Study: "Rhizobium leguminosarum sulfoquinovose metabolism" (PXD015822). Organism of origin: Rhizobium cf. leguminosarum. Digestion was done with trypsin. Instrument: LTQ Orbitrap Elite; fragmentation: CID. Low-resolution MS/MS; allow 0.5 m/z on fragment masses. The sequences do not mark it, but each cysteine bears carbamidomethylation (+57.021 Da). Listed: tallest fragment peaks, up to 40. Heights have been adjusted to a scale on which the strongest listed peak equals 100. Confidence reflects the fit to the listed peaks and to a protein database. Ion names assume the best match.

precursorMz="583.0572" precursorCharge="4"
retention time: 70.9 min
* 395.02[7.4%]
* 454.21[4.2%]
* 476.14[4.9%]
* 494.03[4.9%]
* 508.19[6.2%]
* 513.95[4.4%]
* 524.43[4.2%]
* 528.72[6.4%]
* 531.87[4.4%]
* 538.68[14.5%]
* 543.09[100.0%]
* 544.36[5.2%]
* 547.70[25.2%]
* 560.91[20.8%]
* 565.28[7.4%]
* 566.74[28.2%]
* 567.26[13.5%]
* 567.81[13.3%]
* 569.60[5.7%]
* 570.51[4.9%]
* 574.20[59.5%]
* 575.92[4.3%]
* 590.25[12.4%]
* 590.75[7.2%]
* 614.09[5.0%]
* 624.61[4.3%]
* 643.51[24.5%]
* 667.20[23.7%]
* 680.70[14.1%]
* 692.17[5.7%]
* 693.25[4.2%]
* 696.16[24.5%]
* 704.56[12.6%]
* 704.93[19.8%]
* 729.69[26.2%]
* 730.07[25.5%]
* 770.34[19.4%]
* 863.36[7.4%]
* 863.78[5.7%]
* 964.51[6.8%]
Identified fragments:
565.28 → y5
566.74 → y10++
590.25 → b12-H2O++
643.51 → y17+++
667.20 → y18+++ or b8-NH3
680.70 → y12++
696.16 → y19+++
730.07 → y20+++ or y13++
964.51 → y17++
Leading candidate: AATSAGKPWVLDPVAHYATAFR
ID confidence: probable
Mods: none
Calculated mass: 2328.2015 Da
Intensity explained: 28%
Cleavages seen: 5 of 21
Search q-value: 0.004
Observed mass: 2328.200 Da
Stretches of unproven order: A1-T3, S4-A5, G6-V10, L11-D12, P13-Y17, A18-R22